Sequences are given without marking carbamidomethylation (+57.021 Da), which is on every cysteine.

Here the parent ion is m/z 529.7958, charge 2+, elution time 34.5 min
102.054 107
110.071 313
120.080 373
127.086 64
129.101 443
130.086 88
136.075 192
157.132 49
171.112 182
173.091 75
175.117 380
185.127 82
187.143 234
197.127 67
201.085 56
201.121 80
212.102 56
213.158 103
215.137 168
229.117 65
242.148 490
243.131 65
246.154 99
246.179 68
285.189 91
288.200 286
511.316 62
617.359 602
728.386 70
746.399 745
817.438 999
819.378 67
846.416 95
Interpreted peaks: y7 = 817.438; y6 = 746.399; y5 = 617.359; b3 = 242.148; y1 = 175.117; y2 = 288.200; GL internal = 171.112; LE-CO internal = 215.137; imm. E = 102.054; LA internal = 185.127; SL internal = 201.121; AE-CO internal = 173.091; y6-H2O = 728.386; LE internal = 243.131; AE internal = 201.085; LA-CO internal = 157.132
Ranked matches:
- AGLAESLELR, probability 0.99
Formula: C45H79N13O16 | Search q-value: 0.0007 | Neutral mass: 1057.577 Da

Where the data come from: Source species: Vibrio cholerae O1 biovar El Tor str. N16961. Sample details: material: cell lysate immunoprecipitate; genotype: wild type with empty vector control; treatment: anti-FLAG pull-down; medium: LB; time: mid-log phase. Protease: trypsin. The measurements used Q Exactive Plus as the mass spectrometer and HCD for fragmentation.